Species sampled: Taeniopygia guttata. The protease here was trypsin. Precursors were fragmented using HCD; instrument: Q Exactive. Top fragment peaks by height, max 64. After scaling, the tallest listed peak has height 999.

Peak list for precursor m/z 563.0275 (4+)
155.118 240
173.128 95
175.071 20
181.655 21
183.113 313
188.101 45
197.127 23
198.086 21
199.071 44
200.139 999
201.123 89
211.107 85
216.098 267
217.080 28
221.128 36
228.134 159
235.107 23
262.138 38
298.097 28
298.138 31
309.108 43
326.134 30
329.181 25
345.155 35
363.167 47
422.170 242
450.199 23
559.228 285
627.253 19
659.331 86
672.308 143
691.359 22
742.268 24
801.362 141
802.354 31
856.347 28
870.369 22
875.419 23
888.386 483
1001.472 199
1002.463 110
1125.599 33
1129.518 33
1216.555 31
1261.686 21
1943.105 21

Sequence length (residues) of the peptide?
Residue count: 19.

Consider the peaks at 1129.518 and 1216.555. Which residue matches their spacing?
The two peaks differ by 87.037; this matches serine (S), residue mass 87.032.

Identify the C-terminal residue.
Lysine, written K.

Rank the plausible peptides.
- NLDSIKNTFSQLSELHC[Carbamidomethyl]DK, probability 99%

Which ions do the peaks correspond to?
{"internal-SI-CO": 173.128, "internal-SI-H2O": 183.113, "internal-NT-CO": 188.101, "internal-NT-H2O": 198.086, "internal-SE-H2O": 199.071, "a2": 200.139, "internal-SI": 201.123, "b2-NH3": 211.107, "internal-NT": 216.098, "internal-SE": 217.080, "b2": 228.134, "internal-FS": 235.107, "y2": 262.138, "internal-HC[Carbamidomethyl]": 298.097, "b3-NH3": 326.134, "internal-SQL": 329.181, "internal-NTF-H2O": 345.155, "internal-NTF": 363.167, "y3": 422.170, "internal-NTFS": 450.199, "y4": 559.228, "y5": 672.308, "y6": 801.362, "y7-H2O": 870.369, "y7": 888.386, "y8": 1001.472, "y17-H2O++": 1002.463, "y9": 1129.518, "y10": 1216.555}

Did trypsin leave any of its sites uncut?
No cut occurred after K6, so the count is 1.